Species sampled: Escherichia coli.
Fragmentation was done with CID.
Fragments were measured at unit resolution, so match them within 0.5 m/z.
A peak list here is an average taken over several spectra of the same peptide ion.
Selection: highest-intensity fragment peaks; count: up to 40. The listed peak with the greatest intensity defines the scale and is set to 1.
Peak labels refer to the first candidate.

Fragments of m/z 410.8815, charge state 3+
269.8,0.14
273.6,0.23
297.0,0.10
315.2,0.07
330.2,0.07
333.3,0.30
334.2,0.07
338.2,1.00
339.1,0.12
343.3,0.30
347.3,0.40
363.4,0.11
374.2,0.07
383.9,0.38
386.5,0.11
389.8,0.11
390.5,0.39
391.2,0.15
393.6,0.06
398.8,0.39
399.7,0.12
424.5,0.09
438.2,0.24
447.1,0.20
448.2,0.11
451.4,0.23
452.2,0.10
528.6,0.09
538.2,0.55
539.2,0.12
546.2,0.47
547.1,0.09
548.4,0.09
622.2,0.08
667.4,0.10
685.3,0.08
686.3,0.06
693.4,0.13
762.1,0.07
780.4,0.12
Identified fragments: y4^2+ at 269.8, b4^2+ at 273.6, y2 at 338.2, y5^2+ at 343.3, b5^2+ at 347.3, b6^2+ at 390.5, b7-18^2+ at 438.2, y3 at 451.4, y4 at 538.2, y4 iso1 at 539.2, b4 at 546.2, b4 iso1 at 547.1, y5 at 685.3, b5 at 693.4, b6 at 780.4
Shortlist:
#1 M(ox)RLEFSIYR, almost certain
Formula: C55H87N15O15S; Share of listed intensity explained: 58%; Protein match: Succinate dehydrogenase iron-sulfur subunit (sdhB, P07014); Location: 1-9; Order not fixed by the main ion series: M1-E4, Y8-R9